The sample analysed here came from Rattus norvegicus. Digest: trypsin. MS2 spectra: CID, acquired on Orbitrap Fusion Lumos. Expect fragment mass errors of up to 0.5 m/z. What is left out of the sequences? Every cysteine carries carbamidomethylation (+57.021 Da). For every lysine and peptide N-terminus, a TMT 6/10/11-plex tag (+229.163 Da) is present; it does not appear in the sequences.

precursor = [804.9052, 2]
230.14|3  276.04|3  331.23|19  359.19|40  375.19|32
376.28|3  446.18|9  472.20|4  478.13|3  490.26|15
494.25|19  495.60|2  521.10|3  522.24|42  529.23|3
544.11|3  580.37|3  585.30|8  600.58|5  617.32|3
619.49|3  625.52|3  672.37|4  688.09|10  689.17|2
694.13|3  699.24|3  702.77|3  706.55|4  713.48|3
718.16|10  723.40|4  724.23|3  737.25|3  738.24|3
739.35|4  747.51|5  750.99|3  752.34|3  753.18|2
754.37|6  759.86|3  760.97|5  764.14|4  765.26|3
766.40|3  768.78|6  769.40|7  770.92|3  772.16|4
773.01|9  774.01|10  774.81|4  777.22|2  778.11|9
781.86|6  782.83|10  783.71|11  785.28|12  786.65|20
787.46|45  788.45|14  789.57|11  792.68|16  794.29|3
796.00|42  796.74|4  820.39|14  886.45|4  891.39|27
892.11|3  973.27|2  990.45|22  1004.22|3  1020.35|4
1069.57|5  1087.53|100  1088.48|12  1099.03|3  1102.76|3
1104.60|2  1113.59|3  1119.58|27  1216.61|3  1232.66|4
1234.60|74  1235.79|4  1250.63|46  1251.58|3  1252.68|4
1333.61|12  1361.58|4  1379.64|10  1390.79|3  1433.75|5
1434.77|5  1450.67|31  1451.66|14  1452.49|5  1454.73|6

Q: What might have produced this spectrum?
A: EYPSNAVEDVTR (prob. 0.99)

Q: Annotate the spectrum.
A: 331.23 -> a1, 359.19 -> b1, 375.19 -> y3, 376.28 -> y3 isotope, 472.20 -> y4-H2O, 490.26 -> y4, 494.25 -> a2, 522.24 -> b2, 796.00 -> parent-H2O^2+, 820.39 -> b5, 886.45 -> y8-NH3, 891.39 -> b6, 990.45 -> y9 or b7, 1069.57 -> y10-H2O, 1087.53 -> y10, 1088.48 -> y10 isotope, 1119.58 -> b8, 1216.61 -> b9-H2O, 1232.66 -> y11-H2O, 1234.60 -> b9, 1235.79 -> b9 isotope, 1250.63 -> y11, 1251.58 -> y11 isotope, 1333.61 -> b10, 1434.77 -> b11

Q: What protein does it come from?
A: Inter alpha-trypsin inhibitor, heavy chain 4 (Itih4, F7EYF5), residues 468 to 479.